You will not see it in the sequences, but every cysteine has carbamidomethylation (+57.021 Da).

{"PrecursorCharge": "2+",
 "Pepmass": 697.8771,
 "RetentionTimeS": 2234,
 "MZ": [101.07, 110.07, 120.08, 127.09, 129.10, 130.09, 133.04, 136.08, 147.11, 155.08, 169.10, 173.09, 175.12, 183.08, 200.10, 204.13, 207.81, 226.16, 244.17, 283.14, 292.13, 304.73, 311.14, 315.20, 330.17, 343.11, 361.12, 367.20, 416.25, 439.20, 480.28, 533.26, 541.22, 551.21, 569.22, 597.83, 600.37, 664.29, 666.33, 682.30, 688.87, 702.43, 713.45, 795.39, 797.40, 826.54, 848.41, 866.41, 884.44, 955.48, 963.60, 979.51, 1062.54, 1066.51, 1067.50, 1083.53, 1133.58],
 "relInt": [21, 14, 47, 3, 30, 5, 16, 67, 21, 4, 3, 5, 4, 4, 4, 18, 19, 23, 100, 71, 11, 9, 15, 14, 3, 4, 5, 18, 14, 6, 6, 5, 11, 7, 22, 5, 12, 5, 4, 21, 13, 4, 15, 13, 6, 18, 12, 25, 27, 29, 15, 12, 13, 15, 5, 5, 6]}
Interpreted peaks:
y2	244.17
y1-18	129.10
b8	866.41
y2-18	226.16
b5	569.22
y1	147.11
b6	682.30
y8	826.54
immonium C(cam)	133.04
y7	713.45
y9	963.60
y3	315.20
immonium H	110.07
y4	416.25
b10-18	1062.54
parent-18(2+)	688.87
b7	795.39
y6	600.37
b9	979.51
b8-18	848.41
a5	541.22
b5-18	551.21
b11-18	1133.58
b6-18	664.29
a2	173.09
y11(2+)	597.83
y1-17	130.09
b3	361.12
b3-18	343.11
b2-18	183.08
int. AP	169.10
Sequence: EACAHLLAITAPK, 99%
Modifications: only the fixed ones | Chemical formula: C61H103N17O18S | Monoisotopic mass: 1393.7388 Da | Mass error: +0.6 ppm | Matched intensity: 53% | Source protein: Sperm-associated antigen 1 (SPAG1, Q07617) | Protein positions: 823-835 | Measured neutral mass: 1393.740 Da
Likely co-fragmented peptide: FYQASTSELYGK [z=2] - y2 204.13, b2 311.14, y3 367.20, b3 439.20, y4 480.28, y7 797.40, y9 955.48, y10 1083.53

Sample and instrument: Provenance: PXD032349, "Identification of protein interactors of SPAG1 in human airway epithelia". organism=Homo sapiens. The digest was prepared with trypsin. Spectra were recorded on Q Exactive HF using HCD fragmentation.